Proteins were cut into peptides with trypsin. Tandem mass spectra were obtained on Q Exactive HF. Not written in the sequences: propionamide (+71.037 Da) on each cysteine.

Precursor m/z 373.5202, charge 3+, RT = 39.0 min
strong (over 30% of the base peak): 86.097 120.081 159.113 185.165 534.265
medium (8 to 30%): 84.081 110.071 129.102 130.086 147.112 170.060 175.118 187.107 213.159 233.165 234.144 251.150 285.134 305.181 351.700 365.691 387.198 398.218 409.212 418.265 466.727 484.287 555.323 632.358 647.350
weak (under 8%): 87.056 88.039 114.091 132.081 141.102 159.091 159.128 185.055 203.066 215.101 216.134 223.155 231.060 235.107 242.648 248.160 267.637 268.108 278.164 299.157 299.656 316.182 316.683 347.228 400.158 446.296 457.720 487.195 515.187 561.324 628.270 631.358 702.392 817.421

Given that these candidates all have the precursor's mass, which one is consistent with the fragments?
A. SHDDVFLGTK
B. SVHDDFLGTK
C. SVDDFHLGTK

SVDDFHLGTK (C).

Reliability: 0.99
Interpreted peaks: 159.113 [a2+], 86.097 [L/I immonium], 120.081 [F immonium], 147.112 [y1+], 84.081 [K-NH3 immonium], 129.102 [y1-H2O+], 110.071 [H immonium], 466.727 [y8++], 351.700 [y6++], 418.265 [y4+], 130.086 [y1-NH3+], 251.150 [HL internal], 305.181 [y3+], 187.107 [b2+], 555.323 [y5+], 398.218 [FHL internal], 285.134 [FH internal], 409.212 [y7++], 515.187 [DDFH internal], 223.155 [HL-CO internal], 702.392 [y6+], 88.039 [D immonium], 231.060 [DD internal], 278.164 [y5++], 203.066 [DD-CO internal], 457.720 [y8-H2O++], 400.158 [DFH internal], 248.160 [y2+], 817.421 [y7+], 215.101 [VD internal]